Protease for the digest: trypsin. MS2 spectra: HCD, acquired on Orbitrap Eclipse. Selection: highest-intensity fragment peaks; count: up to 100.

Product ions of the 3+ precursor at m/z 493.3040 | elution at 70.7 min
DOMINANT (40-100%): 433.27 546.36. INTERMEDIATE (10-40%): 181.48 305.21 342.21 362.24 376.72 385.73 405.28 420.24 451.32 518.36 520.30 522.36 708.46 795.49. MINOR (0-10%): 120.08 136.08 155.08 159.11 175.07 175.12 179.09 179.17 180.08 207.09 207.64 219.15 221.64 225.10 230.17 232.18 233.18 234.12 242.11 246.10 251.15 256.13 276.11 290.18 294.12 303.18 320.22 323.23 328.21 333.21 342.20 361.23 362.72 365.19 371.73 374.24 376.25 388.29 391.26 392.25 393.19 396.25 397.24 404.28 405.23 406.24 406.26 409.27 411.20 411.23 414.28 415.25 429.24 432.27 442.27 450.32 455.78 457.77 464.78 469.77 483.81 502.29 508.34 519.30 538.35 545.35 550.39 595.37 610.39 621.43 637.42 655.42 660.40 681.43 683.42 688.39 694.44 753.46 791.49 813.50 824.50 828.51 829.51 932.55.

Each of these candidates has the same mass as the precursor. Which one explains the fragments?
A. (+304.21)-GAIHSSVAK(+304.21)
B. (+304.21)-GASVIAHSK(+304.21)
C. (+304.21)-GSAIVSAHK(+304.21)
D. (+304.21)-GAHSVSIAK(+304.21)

Selected: A, (+304.21)-GAIHSSVAK(+304.21).

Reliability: 0.99
Ions assigned: 546.36 = b(3), 433.27 = b(2), 522.36 = y(2), 451.32 = y(1), 342.21 = b(4)(2+), 518.36 = a(3), 376.72 = b(5)-18(2+), 305.21 = intact tag, 420.24 = b(6)-18(2+), 385.73 = b(5)(2+), 405.28 = a(2), 708.46 = y(4), 795.49 = y(5), 362.24 = b(1), 621.43 = y(3), 225.10 = internal-HS, 683.42 = b(4), 207.09 = internal-HS-18, 333.21 = b(4)-18(2+), 655.42 = a(4), 932.55 = y(6), 429.24 = b(6)(2+), 469.77 = b(7)-18(2+), 411.20 = internal-HSSV, 175.07 = internal-SS, 457.77 = y(6)-18(2+), 251.15 = internal-IH